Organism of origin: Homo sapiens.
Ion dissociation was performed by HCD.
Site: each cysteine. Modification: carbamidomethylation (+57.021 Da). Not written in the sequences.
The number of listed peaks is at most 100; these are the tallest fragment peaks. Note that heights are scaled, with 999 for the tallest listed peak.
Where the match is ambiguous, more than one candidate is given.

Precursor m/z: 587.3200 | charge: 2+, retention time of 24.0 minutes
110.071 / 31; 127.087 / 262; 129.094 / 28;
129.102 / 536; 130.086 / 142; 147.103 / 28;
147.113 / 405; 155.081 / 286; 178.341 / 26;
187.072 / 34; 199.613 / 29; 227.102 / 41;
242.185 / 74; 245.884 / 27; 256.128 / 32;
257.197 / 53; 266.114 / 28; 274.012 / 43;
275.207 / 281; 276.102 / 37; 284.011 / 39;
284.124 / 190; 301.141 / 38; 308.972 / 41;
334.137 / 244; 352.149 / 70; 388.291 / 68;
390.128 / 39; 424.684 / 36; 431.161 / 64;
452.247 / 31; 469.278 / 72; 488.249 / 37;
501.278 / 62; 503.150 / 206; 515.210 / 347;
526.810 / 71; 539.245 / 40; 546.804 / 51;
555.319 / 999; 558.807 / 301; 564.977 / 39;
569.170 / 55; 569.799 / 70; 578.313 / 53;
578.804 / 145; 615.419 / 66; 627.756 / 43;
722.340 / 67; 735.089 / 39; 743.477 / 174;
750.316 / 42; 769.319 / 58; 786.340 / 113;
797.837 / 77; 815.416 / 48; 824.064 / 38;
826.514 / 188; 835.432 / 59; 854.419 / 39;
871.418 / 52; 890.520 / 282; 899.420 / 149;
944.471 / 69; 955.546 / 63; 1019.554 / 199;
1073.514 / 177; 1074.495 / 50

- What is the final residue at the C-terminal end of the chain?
  K = lysine.

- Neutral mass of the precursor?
  1172.625 Da = 2 × (m/z − 1.00728).

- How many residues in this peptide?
  Residues: 10.

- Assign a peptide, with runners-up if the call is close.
  GPEM(+15.99)QNILKK (prob. 0.99)

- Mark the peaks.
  {"a2": 127.087, "y1-H2O": 129.102, "y1-NH3": 130.086, "y1": 147.113, "b2": 155.081, "int PE": 227.102, "int LK": 242.185, "a3": 256.128, "y2-H2O": 257.197, "b3-H2O": 266.114, "y2": 275.207, "int M(+15.99)Q": 276.102, "b3": 284.124, "y3": 388.291, "b4": 431.161, "int QNIL": 469.278, "y8-H2O(2+)": 501.278, "y9-CH4SO(2+)": 526.810, "precursor-CH4SO(2+)": 555.319, "y9(2+)": 558.807, "precursor-H2O(2+)": 578.313, "precursor-NH3(2+)": 578.804, "y5": 615.419, "y6": 743.477, "b7-NH3": 769.319, "b7": 786.340, "y7-CH4SO": 826.514, "b8-CH4SO": 835.432, "y7": 890.520, "b8": 899.420, "y8": 1019.554}

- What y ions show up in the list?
  y1, y2, y3, y5, y6, y7, y8 and y9.

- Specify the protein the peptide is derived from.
  Multiple inositol polyphosphate phosphatase 1 (MINPP1, Q9UNW1), residues 255 to 264.

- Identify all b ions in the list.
  b2, b3, b4, b7 and b8.

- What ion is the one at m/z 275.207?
  m/z 275.207: y2, the last 2 residues (KK), charge 1+.